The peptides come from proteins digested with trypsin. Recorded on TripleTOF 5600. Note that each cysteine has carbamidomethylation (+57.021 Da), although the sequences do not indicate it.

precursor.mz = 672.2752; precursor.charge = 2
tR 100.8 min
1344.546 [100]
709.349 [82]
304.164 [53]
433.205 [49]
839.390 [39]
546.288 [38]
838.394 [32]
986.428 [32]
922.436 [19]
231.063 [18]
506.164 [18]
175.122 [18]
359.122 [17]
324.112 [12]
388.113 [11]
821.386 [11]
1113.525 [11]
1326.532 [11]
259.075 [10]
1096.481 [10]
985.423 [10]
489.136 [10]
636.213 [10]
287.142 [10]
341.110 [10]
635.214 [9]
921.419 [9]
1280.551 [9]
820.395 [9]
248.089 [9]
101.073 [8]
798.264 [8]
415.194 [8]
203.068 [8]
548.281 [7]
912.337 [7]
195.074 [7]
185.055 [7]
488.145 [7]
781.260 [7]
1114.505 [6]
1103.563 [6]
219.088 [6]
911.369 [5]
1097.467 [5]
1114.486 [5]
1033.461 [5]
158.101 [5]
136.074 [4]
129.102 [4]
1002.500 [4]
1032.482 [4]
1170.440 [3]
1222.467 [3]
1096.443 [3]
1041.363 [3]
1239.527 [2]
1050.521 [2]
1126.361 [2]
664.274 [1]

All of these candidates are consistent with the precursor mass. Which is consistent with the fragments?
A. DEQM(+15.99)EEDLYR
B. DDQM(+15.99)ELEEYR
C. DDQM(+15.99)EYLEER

It's C: DDQM(+15.99)EYLEER. Count the b and y ions that match: 1 for A, 7 for B and 11 for C.

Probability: 99%
Fragment assignments: 175.122 [y1]; 304.164 [y2]; 433.205 [y3]; 546.288 [y4]; 709.349 [y5]; 838.394 [y6]; 985.423 [y7]; 231.063 [b2]; 359.122 [b3]; 506.164 [b4]; 798.264 [b6]; 415.194 [y3-H2O]; 820.395 [y6-H2O]; 1096.443 [y8-NH3]; 341.110 [b3-H2O]; 488.145 [b4-H2O]; 489.136 [b4-NH3]; 203.068 [a2]; 136.074 [imm Y]